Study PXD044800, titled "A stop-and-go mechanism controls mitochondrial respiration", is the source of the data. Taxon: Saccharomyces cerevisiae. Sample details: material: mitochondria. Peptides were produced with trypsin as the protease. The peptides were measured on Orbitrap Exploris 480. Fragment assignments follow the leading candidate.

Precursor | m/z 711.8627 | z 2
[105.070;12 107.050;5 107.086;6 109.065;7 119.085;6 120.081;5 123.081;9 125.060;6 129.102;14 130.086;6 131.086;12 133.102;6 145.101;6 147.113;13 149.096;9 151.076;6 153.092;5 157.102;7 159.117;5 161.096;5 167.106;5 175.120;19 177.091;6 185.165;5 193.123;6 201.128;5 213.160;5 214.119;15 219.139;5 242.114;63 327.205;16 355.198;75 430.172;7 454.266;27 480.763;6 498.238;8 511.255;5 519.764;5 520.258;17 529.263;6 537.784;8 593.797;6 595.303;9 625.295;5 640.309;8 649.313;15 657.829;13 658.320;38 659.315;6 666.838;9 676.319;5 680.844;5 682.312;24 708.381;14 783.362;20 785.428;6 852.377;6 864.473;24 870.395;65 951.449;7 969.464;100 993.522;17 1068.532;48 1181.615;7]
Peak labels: 175.120: y1; 625.295: y5; 682.312: y6; 783.362: y7; 870.395: y8; 969.464: y9; 1068.532: y10; 1181.615: y11; 242.114: b2; 355.198: b3; 454.266: b4; 852.377: y8-18; 951.449: y9-18; 214.119: a2; 327.205: a3; 185.165: internal VL-28; 213.160: internal VL; 120.081: F immonium
Top hit: [Formyl]-NVLVVSTGTFSDR (0.85)
Modified residues: formylation on the N-terminus
Chemical formula: C61H99N17O22
Theoretical neutral mass: 1421.7151 Da
Matched intensity: 56%
Backbone bonds with an ion: 8 of 12
Protein match: Alanine--glyoxylate aminotransferase 1 (AGX1, P43567)
Neutral mass: 1421.711 Da
Order not fixed by the main ion series: N1-V2, T9-D12